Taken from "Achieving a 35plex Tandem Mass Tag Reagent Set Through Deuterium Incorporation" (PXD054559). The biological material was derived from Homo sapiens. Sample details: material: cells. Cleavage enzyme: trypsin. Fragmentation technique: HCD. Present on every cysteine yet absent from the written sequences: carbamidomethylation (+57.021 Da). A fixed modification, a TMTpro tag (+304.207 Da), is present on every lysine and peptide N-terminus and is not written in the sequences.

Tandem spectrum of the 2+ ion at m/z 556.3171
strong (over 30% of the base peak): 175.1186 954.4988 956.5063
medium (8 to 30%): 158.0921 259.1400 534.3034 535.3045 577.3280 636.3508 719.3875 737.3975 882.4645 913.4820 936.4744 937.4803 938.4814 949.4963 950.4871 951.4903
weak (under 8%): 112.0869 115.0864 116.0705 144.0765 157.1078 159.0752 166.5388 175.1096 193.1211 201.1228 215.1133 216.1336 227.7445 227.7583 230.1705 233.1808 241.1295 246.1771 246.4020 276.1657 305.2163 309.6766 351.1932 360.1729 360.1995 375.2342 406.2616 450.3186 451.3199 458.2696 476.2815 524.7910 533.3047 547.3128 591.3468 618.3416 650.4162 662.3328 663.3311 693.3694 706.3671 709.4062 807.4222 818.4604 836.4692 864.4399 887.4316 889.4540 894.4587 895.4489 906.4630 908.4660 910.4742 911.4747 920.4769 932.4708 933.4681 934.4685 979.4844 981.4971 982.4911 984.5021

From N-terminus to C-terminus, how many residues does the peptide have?
It has 7 residues.

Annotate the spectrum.
175.12 y1 +R | 276.17 y2 +T | 375.23 y3 +V | 476.28 y4 +T | 577.33 y5 +T | 706.37 y6 +E | 406.26 b1 +T | 535.30 b2 +E | 636.35 b3 +T | 737.40 b4 +T | 836.47 b5 +V | 157.11 y1-H2O | 158.09 y1-NH3 | 259.14 y2-NH3 | 458.27 y4-H2O | 618.34 b3-H2O | 719.39 b4-H2O | 818.46 b5-H2O | 709.41 a4 | 547.31 parent-H2O(2+) | 112.09 imm. R-NH3 | 305.22 cleaved tag

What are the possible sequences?
TETTVTR
Estimated confidence: 99%